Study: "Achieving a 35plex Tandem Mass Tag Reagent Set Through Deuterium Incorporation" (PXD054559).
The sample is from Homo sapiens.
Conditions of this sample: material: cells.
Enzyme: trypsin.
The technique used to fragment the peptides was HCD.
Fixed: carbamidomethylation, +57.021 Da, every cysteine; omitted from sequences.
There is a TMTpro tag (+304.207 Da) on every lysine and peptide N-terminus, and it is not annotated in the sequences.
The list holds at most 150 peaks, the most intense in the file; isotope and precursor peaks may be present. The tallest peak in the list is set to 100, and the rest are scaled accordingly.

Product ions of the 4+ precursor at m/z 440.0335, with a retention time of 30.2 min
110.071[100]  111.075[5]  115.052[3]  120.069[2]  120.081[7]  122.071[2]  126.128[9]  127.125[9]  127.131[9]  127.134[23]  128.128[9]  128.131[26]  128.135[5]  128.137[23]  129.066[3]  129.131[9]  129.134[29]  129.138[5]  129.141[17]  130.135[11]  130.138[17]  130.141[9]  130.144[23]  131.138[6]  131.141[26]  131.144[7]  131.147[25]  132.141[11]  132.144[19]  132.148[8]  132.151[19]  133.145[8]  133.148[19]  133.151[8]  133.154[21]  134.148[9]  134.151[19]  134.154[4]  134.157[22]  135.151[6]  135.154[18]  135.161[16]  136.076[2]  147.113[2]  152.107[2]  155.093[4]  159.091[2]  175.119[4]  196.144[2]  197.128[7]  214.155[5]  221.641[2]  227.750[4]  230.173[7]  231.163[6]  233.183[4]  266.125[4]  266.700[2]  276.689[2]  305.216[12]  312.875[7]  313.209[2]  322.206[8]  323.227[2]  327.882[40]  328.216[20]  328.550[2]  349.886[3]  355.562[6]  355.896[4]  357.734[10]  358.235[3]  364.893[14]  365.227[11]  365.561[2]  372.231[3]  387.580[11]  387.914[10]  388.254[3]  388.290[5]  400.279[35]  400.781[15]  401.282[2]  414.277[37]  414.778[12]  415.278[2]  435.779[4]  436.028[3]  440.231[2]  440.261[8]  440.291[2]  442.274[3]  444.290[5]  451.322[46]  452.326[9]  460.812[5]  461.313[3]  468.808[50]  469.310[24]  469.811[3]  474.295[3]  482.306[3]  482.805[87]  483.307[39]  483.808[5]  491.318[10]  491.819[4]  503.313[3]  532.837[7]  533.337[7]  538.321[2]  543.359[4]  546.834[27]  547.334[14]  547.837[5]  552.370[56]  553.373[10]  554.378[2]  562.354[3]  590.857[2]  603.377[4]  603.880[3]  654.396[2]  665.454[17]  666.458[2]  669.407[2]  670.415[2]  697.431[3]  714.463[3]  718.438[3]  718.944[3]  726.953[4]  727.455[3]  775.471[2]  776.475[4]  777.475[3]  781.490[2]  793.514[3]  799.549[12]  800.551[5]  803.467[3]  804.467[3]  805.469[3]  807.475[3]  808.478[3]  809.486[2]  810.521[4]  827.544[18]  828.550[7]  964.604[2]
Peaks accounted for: 451.322 is y1 +K, 552.370 is y2 +T, 276.689 is y2 2+, 665.454 is y3 +L, 793.514 is y4 +Q, 231.163 is b1 2+ +R, 714.463 is b4 +VPG, 357.734 is b4 2+, 827.544 is b5 +L, 414.277 is b5 2+, 964.604 is b6 +H, 482.805 is b6 2+, 322.206 is b6 3+, 546.834 is b7 2+ +Q, 364.893 is b7 3+, 603.377 is b8 2+ +L, 388.254 is y4-H2O 2+, 590.857 is y8-NH3 2+, 543.359 is b2-NH3, 697.431 is b4-NH3, 810.521 is b5-NH3, 474.295 is b6-NH3 2+, 538.321 is b7-NH3 2+, 799.549 is a5, 435.779 is precursor-NH3 4+, 197.128 is internal VP, 266.125 is internal HQ, 110.071 is imm(H), 305.216 is tag ion, 126.128 is reporter ion, 127.125 is reporter ion, 127.131 is reporter ion, 127.134 is reporter ion, 128.128 is reporter ion, 128.131 is reporter ion, 128.135 is reporter ion, 128.137 is reporter ion, 129.131 is reporter ion, 129.134 is reporter ion, 129.138 is reporter ion, 129.141 is reporter ion, 130.135 is reporter ion, 130.138 is reporter ion, 130.141 is reporter ion, 130.144 is reporter ion, 131.138 is reporter ion, 131.141 is reporter ion, 131.144 is reporter ion, 131.147 is reporter ion, 132.141 is reporter ion, 132.144 is reporter ion, 132.148 is reporter ion, 132.151 is reporter ion, 133.145 is reporter ion, 133.148 is reporter ion, 133.151 is reporter ion, 133.154 is reporter ion, 134.148 is reporter ion, 134.151 is reporter ion, 134.154 is reporter ion, 134.157 is reporter ion, 135.151 is reporter ion, 135.154 is reporter ion, 135.161 is reporter ion, 111.075 is imm(H) isotope, 358.235 is b4 2+ isotope, 365.227 is b7 3+ isotope, 365.561 is b7 3+ 2nd isotope, 414.778 is b5 2+ isotope, 415.278 is b5 2+ 2nd isotope, 436.028 is precursor-NH3 4+ isotope, 452.326 is y1 isotope, 483.307 is b6 2+ isotope, 483.808 is b6 2+ 2nd isotope, 547.334 is b7 2+ isotope, 547.837 is b7 2+ 2nd isotope, 553.373 is y2 isotope, 554.378 is y2 2nd isotope, 603.880 is b8 2+ isotope, 666.458 is y3 isotope, 800.551 is a5 isotope, 828.550 is b5 isotope
ID: RVPGLHQLTK
Conf.: very high, 99%
Error: +4.6 ppm
Intensity explained: 73%
Backbone bonds with an ion: 7 of 9
Species: Homo sapiens
Precursor neutral mass: 1756.105 Da